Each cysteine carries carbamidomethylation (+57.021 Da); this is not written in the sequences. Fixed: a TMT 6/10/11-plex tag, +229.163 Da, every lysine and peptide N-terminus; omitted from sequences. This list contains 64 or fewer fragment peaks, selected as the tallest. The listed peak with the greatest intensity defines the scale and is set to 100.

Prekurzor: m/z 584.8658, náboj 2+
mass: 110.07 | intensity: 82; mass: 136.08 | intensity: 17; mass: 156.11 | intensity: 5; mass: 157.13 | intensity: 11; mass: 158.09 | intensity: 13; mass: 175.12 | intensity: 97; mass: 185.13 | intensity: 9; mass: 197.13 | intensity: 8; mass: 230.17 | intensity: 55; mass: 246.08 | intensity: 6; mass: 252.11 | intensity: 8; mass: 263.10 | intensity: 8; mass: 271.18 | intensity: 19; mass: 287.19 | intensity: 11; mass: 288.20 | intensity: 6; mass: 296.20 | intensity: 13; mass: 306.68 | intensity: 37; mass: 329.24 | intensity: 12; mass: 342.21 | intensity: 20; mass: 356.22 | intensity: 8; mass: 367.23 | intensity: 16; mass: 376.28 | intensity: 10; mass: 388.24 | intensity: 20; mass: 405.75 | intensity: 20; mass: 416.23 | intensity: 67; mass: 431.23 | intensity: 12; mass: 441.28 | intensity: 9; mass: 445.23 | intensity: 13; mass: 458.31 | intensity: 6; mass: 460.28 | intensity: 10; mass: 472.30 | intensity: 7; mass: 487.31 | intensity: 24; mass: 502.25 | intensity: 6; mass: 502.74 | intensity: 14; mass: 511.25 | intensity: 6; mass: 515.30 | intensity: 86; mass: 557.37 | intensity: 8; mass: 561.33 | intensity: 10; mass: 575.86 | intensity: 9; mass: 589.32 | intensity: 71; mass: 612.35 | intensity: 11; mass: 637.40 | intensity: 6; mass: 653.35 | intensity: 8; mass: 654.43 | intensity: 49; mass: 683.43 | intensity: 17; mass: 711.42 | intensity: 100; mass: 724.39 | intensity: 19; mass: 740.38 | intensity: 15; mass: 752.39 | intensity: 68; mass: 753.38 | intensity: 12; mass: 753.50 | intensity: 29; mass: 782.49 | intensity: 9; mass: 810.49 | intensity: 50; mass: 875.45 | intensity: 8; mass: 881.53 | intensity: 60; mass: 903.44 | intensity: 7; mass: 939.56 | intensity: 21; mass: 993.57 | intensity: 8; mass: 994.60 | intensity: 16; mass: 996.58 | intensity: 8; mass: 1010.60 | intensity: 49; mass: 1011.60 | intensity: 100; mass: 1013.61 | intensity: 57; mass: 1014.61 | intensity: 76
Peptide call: GEVPVVAIR
Assignment confidence: secure, 99%
Modifications: only the fixed ones | Precursor error: -0.7 ppm | Organism: Mus musculus | Precursor neutral mass: 1167.717 Da | Order not shown by the fragments: none
Interpreted peaks:
mass: 110.07 | intensity: 82 | ion: n/a; mass: 136.08 | intensity: 17 | ion: n/a; mass: 156.11 | intensity: 5 | ion: n/a; mass: 157.13 | intensity: 11 | ion: AI-CO internal; mass: 158.09 | intensity: 13 | ion: y1-NH3; mass: 175.12 | intensity: 97 | ion: y1; mass: 185.13 | intensity: 9 | ion: AI internal; mass: 197.13 | intensity: 8 | ion: VP internal; mass: 230.17 | intensity: 55 | ion: tag ion; mass: 246.08 | intensity: 6 | ion: n/a; mass: 252.11 | intensity: 8 | ion: n/a; mass: 263.10 | intensity: 8 | ion: n/a; mass: 271.18 | intensity: 19 | ion: y2-NH3; mass: 287.19 | intensity: 11 | ion: b1; mass: 288.20 | intensity: 6 | ion: y2; mass: 296.20 | intensity: 13 | ion: VPV internal; mass: 306.68 | intensity: 37 | ion: n/a; mass: 329.24 | intensity: 12 | ion: n/a; mass: 342.21 | intensity: 20 | ion: y3-NH3; mass: 356.22 | intensity: 8 | ion: n/a; mass: 367.23 | intensity: 16 | ion: PVVA internal; mass: 376.28 | intensity: 10 | ion: n/a; mass: 388.24 | intensity: 20 | ion: a2; mass: 405.75 | intensity: 20 | ion: n/a; mass: 416.23 | intensity: 67 | ion: b2; mass: 431.23 | intensity: 12 | ion: n/a; mass: 441.28 | intensity: 9 | ion: n/a; mass: 445.23 | intensity: 13 | ion: n/a; mass: 458.31 | intensity: 6 | ion: y4; mass: 460.28 | intensity: 10 | ion: n/a; mass: 472.30 | intensity: 7 | ion: n/a; mass: 487.31 | intensity: 24 | ion: a3; mass: 502.25 | intensity: 6 | ion: n/a; mass: 502.74 | intensity: 14 | ion: n/a; mass: 511.25 | intensity: 6 | ion: n/a; mass: 515.30 | intensity: 86 | ion: b3; mass: 557.37 | intensity: 8 | ion: n/a; mass: 561.33 | intensity: 10 | ion: n/a; mass: 575.86 | intensity: 9 | ion: p-H2O++; mass: 589.32 | intensity: 71 | ion: n/a; mass: 612.35 | intensity: 11 | ion: b4; mass: 637.40 | intensity: 6 | ion: y6-NH3; mass: 653.35 | intensity: 8 | ion: n/a; mass: 654.43 | intensity: 49 | ion: y6; mass: 683.43 | intensity: 17 | ion: a5; mass: 711.42 | intensity: 100 | ion: b5; mass: 724.39 | intensity: 19 | ion: n/a; mass: 740.38 | intensity: 15 | ion: n/a; mass: 752.39 | intensity: 68 | ion: n/a; mass: 753.38 | intensity: 12 | ion: n/a; mass: 753.50 | intensity: 29 | ion: y7; mass: 782.49 | intensity: 9 | ion: a6; mass: 810.49 | intensity: 50 | ion: b6; mass: 875.45 | intensity: 8 | ion: n/a; mass: 881.53 | intensity: 60 | ion: b7; mass: 903.44 | intensity: 7 | ion: n/a; mass: 939.56 | intensity: 21 | ion: n/a; mass: 993.57 | intensity: 8 | ion: n/a; mass: 994.60 | intensity: 16 | ion: n/a; mass: 996.58 | intensity: 8 | ion: n/a; mass: 1010.60 | intensity: 49 | ion: n/a; mass: 1011.60 | intensity: 100 | ion: n/a; mass: 1013.61 | intensity: 57 | ion: n/a; mass: 1014.61 | intensity: 76 | ion: n/a

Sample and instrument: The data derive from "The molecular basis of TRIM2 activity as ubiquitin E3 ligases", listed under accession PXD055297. Species listed for the study: Homo sapiens and Mus musculus. Sample details: method: TMT isobaric labelling, high pH reversed-phase fractionation, nanoLC-MS/MS DDA; fraction: fraction 10. The sample was digested using trypsin. The technique used to fragment the peptides was HCD.